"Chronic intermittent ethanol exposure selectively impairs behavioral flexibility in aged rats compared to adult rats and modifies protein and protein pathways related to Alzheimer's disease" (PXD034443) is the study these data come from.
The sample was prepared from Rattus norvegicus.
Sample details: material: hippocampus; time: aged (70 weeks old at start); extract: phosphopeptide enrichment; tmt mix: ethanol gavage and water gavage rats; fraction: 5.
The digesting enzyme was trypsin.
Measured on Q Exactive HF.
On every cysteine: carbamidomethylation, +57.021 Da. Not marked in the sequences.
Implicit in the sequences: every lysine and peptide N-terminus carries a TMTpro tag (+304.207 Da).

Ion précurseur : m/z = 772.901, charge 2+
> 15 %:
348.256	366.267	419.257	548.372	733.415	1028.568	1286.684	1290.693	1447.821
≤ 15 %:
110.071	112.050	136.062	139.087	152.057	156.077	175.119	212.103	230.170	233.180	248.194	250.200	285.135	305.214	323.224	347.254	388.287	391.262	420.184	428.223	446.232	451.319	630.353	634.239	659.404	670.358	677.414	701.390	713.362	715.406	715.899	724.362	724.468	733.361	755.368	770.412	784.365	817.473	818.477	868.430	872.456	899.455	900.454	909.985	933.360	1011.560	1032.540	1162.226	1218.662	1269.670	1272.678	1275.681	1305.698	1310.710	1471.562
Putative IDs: {"NPNAS[Phospho]EPK": "99%"}
Modifications: phosphorylation on S5
Molecular formula: C51[13C]14H108N13[15N]4O23P
Calculated mass: 1543.7893 Da
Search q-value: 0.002
Order not fixed by the main ion series: P2-N3
Identified fragments:
| m/z | ion |
|---|---|
| 305.214 | whole tag |
| 391.262 | a1+ |
| 419.257 | b1+ |
| 451.319 | y1+ |
| 548.372 | y2+ |
| 630.353 | b3+ |
| 659.404 | y3-H2O+ |
| 677.414 | y3+ |
| 701.390 | b4+ |
| 770.412 | b5-H3PO4+ |
| 817.473 | y5-H3PO4+ |
| 899.455 | b6-H3PO4+ |
| 1028.568 | y7-H3PO4+ |